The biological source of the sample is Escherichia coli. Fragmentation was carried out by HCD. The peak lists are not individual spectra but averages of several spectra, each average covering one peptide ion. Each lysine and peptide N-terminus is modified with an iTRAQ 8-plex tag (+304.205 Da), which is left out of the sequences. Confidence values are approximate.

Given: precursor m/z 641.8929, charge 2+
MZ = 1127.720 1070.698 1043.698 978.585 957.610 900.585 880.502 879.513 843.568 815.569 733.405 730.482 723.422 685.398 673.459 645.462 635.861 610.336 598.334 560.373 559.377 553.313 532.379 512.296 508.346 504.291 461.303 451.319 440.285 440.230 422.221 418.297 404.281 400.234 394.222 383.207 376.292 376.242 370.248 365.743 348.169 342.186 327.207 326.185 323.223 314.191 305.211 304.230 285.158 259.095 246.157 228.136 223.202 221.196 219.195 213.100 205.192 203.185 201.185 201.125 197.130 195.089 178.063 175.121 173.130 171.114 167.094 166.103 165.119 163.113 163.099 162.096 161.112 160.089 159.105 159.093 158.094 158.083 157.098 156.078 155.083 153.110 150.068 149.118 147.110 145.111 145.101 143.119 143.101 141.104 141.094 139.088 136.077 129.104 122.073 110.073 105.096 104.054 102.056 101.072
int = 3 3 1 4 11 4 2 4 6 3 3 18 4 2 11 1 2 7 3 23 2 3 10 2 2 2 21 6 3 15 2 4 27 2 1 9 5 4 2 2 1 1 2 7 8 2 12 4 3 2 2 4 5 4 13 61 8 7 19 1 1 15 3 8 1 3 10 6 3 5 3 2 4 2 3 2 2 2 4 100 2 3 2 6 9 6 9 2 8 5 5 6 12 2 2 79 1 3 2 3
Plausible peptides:
#1 VGVIGIGGLGH, 0.99
Formula: C51[13C]7H99N16[15N]O15
Calculated mass: 1281.7712 Da
Explained intensity: 65%
Taxon: Escherichia coli
Residues whose order the peaks leave open: none
Peak identities: 156.078 -> y1+, 110.073 -> imm(H), 213.100 -> y2+, 404.281 -> b1+, 560.373 -> b3+, 461.303 -> b2+, 730.482 -> b5+, 440.230 -> y5+, 195.089 -> y2-H2O+, 305.211 -> whole tag, 673.459 -> b4+, 957.610 -> b8+, 532.379 -> a3+, 383.207 -> y4+, 326.185 -> y3+, 610.336 -> y7+, 843.568 -> b6+, 376.292 -> a1+, 900.585 -> b7+, 157.098 -> internal GV, 723.422 -> y8+, 879.513 -> y10+, 228.136 -> internal GIG, 171.114 -> internal IG, 1127.720 -> b10+, 1070.698 -> b9+, 553.313 -> y6+, 285.158 -> internal GIGG, 815.569 -> a6+, 327.207 -> internal GVIG, 880.502 -> y10+ M+1, 143.119 -> internal IG-CO, 129.104 -> internal GV-CO, 645.462 -> a4+